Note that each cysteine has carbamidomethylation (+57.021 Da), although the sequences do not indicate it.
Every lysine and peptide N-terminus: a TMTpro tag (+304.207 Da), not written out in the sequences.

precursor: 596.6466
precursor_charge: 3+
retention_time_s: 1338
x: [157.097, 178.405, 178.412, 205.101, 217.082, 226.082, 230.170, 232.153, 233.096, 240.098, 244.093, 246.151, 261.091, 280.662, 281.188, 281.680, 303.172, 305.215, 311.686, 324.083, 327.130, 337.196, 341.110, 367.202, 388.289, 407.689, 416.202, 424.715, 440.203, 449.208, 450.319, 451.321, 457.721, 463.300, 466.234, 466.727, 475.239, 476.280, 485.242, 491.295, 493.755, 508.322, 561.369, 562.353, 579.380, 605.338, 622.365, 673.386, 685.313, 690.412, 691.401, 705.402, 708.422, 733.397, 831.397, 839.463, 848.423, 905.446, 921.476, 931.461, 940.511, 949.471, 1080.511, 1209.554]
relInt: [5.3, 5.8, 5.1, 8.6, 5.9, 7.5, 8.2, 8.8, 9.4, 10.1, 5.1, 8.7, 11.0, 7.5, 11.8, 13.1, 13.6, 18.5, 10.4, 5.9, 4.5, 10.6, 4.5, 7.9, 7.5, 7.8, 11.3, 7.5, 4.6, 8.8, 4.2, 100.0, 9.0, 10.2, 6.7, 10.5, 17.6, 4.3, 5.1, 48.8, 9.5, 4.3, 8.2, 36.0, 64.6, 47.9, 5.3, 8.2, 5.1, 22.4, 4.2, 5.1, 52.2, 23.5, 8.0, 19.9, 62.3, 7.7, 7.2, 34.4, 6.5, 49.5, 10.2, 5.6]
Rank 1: WNQDTMEQK
Posterior probability: 0.99
Other contenders: none
Error: +0.6 ppm
Bonds covered: 8 of 8
Residues the ladder does not order: none
Peak assignments:
* 451.321 = y1
* 579.380 = y2
* 708.422 = y3
* 839.463 = y4
* 940.511 = y5
* 491.295 = b1
* 605.338 = b2
* 733.397 = b3
* 848.423 = b4
* 949.471 = b5
* 1080.511 = b6
* 1209.554 = b7
* 561.369 = y2-18
* 562.353 = y2-17
* 281.680 = y2-17^2
* 690.412 = y3-18
* 691.401 = y3-17
* 831.397 = b4-17
* 931.461 = b5-18
* 463.300 = a1
* 705.402 = a3
* 921.476 = a5
* 205.101 = internal TM-28
* 217.082 = internal DT
* 233.096 = internal TM
* 244.093 = internal QD
* 261.091 = internal ME
* 305.215 = cleaved tag

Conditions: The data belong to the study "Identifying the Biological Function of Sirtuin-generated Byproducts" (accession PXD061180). The sample was taken from Homo sapiens. Recorded for this sample: strain: HCT116; material: cell lysate; extract: soluble fraction after 48-58 °C heat gradient; multiplexed treatments: water control, O-acetyl-ADP-ribose, ADP-ribose, nicotinamide, NAD, AMP (1 mM each). Enzyme: trypsin. Tandem mass spectra were obtained on Orbitrap Fusion Lumos by means of HCD fragmentation.